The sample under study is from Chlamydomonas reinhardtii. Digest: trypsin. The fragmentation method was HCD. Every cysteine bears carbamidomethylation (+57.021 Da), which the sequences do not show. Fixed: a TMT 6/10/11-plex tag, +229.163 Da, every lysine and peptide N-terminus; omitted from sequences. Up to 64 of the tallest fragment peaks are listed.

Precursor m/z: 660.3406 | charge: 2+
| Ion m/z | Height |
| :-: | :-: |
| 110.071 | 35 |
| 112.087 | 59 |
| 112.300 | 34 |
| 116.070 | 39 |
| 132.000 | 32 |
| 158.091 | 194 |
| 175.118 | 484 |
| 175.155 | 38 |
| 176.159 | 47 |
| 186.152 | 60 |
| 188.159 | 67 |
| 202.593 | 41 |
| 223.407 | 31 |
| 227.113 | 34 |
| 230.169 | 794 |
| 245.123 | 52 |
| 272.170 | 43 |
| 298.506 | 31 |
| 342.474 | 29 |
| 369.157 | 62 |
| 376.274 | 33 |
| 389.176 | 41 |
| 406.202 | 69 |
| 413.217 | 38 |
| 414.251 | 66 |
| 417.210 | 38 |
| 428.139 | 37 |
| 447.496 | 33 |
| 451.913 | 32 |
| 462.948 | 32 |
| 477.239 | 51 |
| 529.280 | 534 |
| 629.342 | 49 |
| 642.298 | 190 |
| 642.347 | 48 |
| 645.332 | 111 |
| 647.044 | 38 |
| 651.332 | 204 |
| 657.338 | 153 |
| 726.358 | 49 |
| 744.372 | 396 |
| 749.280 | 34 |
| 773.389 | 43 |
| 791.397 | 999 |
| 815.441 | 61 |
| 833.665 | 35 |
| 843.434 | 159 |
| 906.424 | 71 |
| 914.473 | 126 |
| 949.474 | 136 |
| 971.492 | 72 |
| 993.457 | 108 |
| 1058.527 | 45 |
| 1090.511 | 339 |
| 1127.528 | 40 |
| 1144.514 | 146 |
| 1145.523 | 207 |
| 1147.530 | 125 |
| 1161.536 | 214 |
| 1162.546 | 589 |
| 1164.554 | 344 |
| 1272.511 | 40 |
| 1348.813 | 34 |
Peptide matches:
  PSDGASVAGSSR: 0.99
Precursor mass error: -1.0 ppm
Matched intensity: 59%
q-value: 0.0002
From protein: EF-hand domain-containing protein (CHLRE_14g618750v5, A0A2K3CXT1)
Interpreted peaks:
- imm(R-NH3), 112.087
- y1-NH3, 158.091
- y1, 175.118
- tag ion, 230.169
- y2-NH3, 245.123
- y4-NH3, 389.176
- y4, 406.202
- b2, 414.251
- y5, 477.239
- b3, 529.280
- a5, 629.342
- y7-H2O, 645.332
- p-H2O^2+, 651.332
- b5, 657.338
- b6-H2O, 726.358
- b6, 744.372
- y9-H2O, 773.389
- y9, 791.397
- a7, 815.441
- b7, 843.434
- y10, 906.424
- b8, 914.473
- b9, 971.492
- y11, 993.457
- b10, 1058.527